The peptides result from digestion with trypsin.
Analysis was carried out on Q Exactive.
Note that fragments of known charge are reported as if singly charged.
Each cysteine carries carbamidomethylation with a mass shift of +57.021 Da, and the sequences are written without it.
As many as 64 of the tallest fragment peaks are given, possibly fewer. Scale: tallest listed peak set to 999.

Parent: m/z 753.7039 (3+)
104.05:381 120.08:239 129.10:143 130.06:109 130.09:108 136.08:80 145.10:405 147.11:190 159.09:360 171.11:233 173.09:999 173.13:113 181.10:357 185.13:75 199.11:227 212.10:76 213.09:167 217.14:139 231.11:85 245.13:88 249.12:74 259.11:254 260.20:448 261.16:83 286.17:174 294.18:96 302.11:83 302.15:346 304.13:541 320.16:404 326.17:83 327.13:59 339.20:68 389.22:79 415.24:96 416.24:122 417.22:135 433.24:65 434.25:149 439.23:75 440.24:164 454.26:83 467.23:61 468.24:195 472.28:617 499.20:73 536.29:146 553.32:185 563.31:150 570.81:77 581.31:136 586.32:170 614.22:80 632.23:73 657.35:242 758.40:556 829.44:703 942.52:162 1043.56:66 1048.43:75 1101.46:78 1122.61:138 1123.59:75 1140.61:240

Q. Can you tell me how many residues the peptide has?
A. It contains 22 residues.

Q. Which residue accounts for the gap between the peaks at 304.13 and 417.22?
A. The gap comes to 113.09. The residue that fits is leucine or isoleucine (L/I), residue mass 113.08.

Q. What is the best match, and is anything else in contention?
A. TAMLADGSWDAPTIATANPDLK (99%)

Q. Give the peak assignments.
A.
173.09 → b2
829.44 → y8
472.28 → y4
758.40 → y7
304.13 → b3
260.20 → y2
145.10 → a2
104.05 → immonium M
159.09 → immonium W
181.10 → internal-PT-H2O
657.35 → y6
1140.61 → y11
171.11 → internal-PT-CO
199.11 → internal-PT
147.11 → y1
286.17 → internal-TIA
586.32 → y5
213.09 → internal-PD
942.52 → y9
129.10 → y1-H2O
217.14 → internal-ML-CO
1122.61 → y11-H2O
417.22 → b4
130.09 → y1-NH3
245.13 → internal-ML
326.17 → internal-PDL
454.26 → y4-H2O
302.11 → internal-WD
389.22 → a4
1101.46 → b11-H2O
570.81 → y11++
212.10 → internal-NP
1123.59 → y11-NH3
1048.43 → b10
185.13 → internal-LA
1043.56 → y10
327.13 → internal-NPD

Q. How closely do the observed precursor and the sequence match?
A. The calculated value is m/z 753.7036, and the resulting error is +0.4 ppm.

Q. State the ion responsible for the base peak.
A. m/z 173.09 is identified as b2, representing the first 2 residues (TA), charge 1+.